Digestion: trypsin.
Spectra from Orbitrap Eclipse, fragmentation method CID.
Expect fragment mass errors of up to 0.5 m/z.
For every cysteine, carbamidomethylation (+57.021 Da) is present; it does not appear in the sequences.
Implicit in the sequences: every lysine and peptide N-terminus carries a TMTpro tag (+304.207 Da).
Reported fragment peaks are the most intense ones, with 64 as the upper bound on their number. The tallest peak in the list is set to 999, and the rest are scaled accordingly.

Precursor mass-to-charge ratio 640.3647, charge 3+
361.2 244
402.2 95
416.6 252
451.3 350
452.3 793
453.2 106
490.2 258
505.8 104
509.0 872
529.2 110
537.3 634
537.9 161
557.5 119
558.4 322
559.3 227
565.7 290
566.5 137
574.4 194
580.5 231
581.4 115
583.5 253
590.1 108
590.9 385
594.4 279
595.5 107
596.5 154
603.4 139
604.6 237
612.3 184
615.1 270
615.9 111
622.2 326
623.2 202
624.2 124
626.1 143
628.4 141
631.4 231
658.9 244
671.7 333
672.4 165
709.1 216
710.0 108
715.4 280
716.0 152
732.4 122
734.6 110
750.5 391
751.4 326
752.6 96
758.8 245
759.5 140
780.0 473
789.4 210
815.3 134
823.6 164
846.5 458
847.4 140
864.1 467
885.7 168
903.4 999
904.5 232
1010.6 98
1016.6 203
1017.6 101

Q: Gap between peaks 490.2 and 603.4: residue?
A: That is a gap of 113.2, so it matches leucine or isoleucine (L/I) (residue mass 113.1).

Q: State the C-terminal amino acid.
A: Arginine [R].

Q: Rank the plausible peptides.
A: LETLAAIGGGELESVR
Chance of being right: 0.99

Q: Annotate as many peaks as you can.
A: 361.2 [y3], 452.3 [y9++], 490.2 [y4], 509.0 [y10++], 537.3 [b8++], 594.4 [b10++], 603.4 [y5], 658.9 [b11++], 715.4 [b12++ or y6-NH3], 732.4 [y6], 780.0 [b13++], 789.4 [y7], 823.6 [b14++], 846.5 [y8], 847.4 [y8 isotope], 864.1 [b15-H2O++], 903.4 [y9], 904.5 [y9 isotope], 1016.6 [b7 or y10]

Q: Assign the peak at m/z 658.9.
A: Peak at m/z 658.9, assigned b11++: the first 11 residues (LETLAAIGGGE), charge 2+.

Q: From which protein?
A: Isoform 13 of Myomegalin (PDE4DIP, Q5VU43-13), residues 1094 to 1109.